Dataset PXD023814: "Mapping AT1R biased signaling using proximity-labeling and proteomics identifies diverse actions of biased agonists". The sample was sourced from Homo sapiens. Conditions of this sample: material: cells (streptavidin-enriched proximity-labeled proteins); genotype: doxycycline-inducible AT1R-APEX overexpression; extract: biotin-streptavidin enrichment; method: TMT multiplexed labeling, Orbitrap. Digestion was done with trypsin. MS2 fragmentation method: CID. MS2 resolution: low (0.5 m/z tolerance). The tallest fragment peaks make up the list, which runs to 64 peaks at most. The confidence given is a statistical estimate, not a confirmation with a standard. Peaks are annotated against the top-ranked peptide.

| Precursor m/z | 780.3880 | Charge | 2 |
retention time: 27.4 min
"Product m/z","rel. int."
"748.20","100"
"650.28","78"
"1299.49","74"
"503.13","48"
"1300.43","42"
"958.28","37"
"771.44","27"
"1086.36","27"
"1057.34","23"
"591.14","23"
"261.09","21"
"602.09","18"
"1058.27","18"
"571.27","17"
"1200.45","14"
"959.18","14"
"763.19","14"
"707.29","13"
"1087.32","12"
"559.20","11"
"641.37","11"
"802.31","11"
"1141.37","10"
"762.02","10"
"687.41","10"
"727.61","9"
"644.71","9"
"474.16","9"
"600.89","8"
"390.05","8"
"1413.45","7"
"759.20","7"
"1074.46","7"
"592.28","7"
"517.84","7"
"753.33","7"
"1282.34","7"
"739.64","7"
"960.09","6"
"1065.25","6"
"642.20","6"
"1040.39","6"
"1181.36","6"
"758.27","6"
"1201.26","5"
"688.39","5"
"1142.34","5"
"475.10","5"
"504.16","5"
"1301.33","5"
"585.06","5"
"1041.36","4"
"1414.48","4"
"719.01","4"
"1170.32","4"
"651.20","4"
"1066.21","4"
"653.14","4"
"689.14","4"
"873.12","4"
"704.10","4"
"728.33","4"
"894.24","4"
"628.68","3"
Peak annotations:
ion	m/z
y2	261.09
y4	474.16
y5	602.09
y7	758.27
y8	873.12
y10	1057.34
y11	1170.32
b1	390.05
b2	503.13
b4	687.41
b5	802.31
b7	958.28
b8	1086.36
b9	1200.45
b10	1299.49
b11	1413.45
y5-NH3	585.06
y10-NH3	1040.39
precursor-H2O^2+	771.44
b2 13C	504.16
b4 13C	688.39
b7 13C	959.18
y10-NH3 13C	1041.36
y10 13C	1058.27
b8 13C	1087.32
b9 13C	1201.26
b10 13C	1300.43
b11 13C	1414.48
Top hit: (tmt)-C(cam)LPSDGVQNVNQ
Estimated confidence: near certain, 99%
Other possibilities: none close
Elemental formula: C61[13C]4H107N18[15N]O23S
Calculated monoisotopic mass: 1558.7612 Da
Share of listed intensity explained: 52%
Bonds covered: 9 of 11
Protein match: Reduced folate transporter (SLC19A1, P41440)
Residues: 580-591
Species: Homo sapiens
Termini: one end was not made by the enzyme